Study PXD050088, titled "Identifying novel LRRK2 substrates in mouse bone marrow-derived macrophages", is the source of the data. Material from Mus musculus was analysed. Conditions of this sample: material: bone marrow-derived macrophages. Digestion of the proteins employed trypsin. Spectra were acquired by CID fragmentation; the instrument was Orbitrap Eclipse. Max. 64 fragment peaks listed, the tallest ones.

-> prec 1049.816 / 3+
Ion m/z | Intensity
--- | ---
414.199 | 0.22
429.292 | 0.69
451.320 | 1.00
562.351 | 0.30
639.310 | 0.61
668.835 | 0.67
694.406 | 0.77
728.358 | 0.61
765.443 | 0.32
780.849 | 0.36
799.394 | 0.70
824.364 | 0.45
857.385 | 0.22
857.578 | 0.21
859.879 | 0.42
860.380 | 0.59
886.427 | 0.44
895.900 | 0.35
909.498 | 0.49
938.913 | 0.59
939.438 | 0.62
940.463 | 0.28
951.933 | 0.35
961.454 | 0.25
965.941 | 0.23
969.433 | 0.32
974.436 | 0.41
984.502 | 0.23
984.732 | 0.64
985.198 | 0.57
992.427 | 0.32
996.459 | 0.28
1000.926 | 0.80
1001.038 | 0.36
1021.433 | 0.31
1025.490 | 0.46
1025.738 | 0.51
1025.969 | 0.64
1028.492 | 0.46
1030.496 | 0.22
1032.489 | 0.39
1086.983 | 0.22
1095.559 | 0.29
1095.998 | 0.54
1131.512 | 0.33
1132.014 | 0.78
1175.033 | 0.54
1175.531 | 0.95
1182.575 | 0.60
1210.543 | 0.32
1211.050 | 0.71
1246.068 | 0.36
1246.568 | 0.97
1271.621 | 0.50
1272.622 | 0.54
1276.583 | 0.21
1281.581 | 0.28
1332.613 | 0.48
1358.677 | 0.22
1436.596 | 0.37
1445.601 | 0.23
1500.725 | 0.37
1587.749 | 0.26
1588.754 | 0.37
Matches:
1) (ac)-AASAAATAAASAATAASAASGS(ph)PGSGEGSAGGEK(tmtpro), 0.80
2) (ac)-AASAAATAAASAATAASAAS(ph)GSPGSGEGSAGGEK(tmtpro), 0.10
Source protein: Transcription intermediary factor 1-beta (Trim28, Q62318); Position in protein: 2-35; Protein's organism: Mus musculus; Observed mass: 3146.426 Da
Peak annotations (top candidate): y1 at 451.320; y4 at 694.406; y5 at 765.443; y7 at 909.498; y9 at 1095.559; y10 at 1182.575; y12++ at 668.835; y14++ at 780.849; y15++ at 824.364; y16++ at 859.879; y18++ at 938.913; y19++ at 974.436; y22++ at 1095.998; y23++ at 1131.512; y24++ at 1175.033; y25++ at 1210.543; y26++ at 1246.068; y27++ at 1281.581; b5 at 414.199; b9 at 728.358; b10 at 799.394; b11 at 886.427; b13 at 1028.492; b16 at 1271.621; b19 at 1500.725; b20 at 1587.749; y2-H2O at 562.351; y22-H2O++ at 1086.983; b8-H2O at 639.310; y16++ isotope at 860.380; y23++ isotope at 1132.014; y24++ isotope at 1175.531; y25++ isotope at 1211.050; y26++ isotope at 1246.568; b16 isotope at 1272.622; b20 isotope at 1588.754